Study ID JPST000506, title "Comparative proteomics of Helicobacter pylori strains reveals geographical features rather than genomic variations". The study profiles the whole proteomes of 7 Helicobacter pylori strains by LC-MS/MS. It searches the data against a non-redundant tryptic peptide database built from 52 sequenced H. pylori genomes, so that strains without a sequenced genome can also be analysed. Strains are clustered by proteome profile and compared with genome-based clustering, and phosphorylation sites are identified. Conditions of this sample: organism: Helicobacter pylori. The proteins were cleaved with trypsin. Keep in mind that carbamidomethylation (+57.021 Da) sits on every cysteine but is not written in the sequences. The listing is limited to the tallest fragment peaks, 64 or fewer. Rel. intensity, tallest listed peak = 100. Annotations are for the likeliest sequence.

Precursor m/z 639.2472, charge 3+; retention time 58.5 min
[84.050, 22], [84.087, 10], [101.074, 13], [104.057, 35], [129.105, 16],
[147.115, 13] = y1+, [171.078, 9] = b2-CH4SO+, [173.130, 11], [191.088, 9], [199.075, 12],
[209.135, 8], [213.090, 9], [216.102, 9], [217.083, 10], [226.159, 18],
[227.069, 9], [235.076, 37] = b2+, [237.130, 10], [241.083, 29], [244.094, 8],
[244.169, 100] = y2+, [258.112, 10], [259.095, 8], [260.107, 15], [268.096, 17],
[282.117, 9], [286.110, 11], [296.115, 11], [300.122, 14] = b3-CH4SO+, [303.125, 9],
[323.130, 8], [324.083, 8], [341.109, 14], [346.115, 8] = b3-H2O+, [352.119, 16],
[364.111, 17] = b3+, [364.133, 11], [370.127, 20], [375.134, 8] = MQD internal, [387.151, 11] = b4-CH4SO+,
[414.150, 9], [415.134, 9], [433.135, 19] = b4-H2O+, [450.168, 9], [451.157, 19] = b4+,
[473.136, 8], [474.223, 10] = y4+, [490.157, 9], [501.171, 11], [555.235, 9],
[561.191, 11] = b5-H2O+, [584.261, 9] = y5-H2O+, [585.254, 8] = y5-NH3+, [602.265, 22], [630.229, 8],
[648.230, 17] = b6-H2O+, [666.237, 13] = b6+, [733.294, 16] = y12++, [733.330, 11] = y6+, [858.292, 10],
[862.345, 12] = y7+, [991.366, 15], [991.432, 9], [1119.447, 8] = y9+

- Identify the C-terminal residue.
  It is lysine (K).

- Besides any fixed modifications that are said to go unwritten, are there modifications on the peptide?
  Yes, it carries oxidation on M1.

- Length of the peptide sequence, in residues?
  It contains 16 residues.

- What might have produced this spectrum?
  M(ox)SESQSMQEEMQDDPK (0.99)